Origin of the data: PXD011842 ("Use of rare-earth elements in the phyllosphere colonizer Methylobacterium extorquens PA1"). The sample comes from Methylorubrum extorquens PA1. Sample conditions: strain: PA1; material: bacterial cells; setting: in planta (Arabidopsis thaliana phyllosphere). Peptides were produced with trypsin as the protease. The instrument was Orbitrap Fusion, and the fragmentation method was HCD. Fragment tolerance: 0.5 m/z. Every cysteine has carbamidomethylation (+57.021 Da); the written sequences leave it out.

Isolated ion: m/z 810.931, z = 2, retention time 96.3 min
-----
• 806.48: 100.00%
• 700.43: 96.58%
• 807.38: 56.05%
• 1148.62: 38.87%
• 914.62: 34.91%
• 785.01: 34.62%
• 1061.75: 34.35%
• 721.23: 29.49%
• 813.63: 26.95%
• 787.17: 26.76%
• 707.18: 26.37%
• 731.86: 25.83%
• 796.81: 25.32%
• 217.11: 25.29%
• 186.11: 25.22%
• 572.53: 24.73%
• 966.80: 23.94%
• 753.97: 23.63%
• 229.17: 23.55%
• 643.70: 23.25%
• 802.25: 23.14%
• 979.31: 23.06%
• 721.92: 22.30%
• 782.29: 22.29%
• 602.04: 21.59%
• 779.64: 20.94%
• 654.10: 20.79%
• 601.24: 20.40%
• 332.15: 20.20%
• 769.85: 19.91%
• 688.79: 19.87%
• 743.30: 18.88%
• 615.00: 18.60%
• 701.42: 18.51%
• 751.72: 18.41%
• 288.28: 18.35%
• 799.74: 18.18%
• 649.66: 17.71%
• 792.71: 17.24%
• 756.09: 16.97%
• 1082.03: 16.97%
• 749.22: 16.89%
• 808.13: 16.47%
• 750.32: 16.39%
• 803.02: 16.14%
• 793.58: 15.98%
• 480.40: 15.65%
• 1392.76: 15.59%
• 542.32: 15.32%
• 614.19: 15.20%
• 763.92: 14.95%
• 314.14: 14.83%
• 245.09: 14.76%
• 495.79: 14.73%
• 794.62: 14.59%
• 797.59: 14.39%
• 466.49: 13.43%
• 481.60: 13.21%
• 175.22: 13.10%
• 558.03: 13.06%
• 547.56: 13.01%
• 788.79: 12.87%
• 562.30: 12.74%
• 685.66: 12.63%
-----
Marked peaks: 175.22 y(1) +R, 288.28 y(2) +I, 572.53 y(5) +GQV, 643.70 y(6) +A, 700.43 y(7) +G, 813.63 y(8) +I, 914.62 y(9) +T, 1061.75 y(10) +F, 1148.62 y(11) +S, 1392.76 y(13) +PF, 229.17 b(2) +[Carbamyl]-GQ, 707.18 b(6), 542.32 b(5)-H2O, 802.25 p-H2O++, 701.42 y(7) M+1
Rank 1: [Carbamyl]-GQPFSFTIGAGQVIR [85%]
Modified residues: carbamylation on the N-terminus
Chemical formula: C73H113N21O21
Matched intensity: 29%
Protein: Peptidyl-prolyl cis-trans isomerase (Mchl_5109, B7KU82)